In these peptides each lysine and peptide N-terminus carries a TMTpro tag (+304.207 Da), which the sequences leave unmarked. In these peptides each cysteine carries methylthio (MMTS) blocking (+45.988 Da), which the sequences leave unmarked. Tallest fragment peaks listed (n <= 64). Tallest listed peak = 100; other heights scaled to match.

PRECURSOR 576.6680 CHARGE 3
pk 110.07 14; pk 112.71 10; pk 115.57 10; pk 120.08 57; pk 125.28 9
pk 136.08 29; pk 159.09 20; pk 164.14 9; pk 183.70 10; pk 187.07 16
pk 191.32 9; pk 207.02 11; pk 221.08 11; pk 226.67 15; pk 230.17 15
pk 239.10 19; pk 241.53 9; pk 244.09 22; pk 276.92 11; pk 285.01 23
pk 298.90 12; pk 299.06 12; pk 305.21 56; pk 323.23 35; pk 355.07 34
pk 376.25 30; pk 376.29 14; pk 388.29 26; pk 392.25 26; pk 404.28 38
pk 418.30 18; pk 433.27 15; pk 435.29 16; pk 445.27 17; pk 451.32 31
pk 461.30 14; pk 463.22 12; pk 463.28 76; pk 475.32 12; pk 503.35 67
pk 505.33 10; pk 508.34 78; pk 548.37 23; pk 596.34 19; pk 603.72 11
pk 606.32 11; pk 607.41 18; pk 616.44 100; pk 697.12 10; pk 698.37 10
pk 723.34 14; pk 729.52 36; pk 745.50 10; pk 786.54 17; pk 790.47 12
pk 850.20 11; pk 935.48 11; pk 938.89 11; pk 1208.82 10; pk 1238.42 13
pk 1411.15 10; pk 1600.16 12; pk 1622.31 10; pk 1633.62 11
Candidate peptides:
1. VVLLGEGCVGK | confident, 99%
Chemical formula: C64[13C]14H136N14[15N]4O20S2
Matched intensity: 35%
Taxon: Homo sapiens
Fragment ions: 244.09 = internal GEG; 305.21 = whole tag; 376.29 = a1; 404.28 = b1; 451.32 = y1; 503.35 = b2; 508.34 = y2; 607.41 = y3; 616.44 = b3; 729.52 = b4; 786.54 = b5

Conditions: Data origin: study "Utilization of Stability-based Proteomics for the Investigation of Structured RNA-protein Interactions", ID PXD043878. Sample source (organism): Homo sapiens. Sample conditions: strain: LNCaP; material: nuclear lysate. Proteins were subjected to digestion with trypsin. Acquired on Orbitrap Exploris 480 with HCD.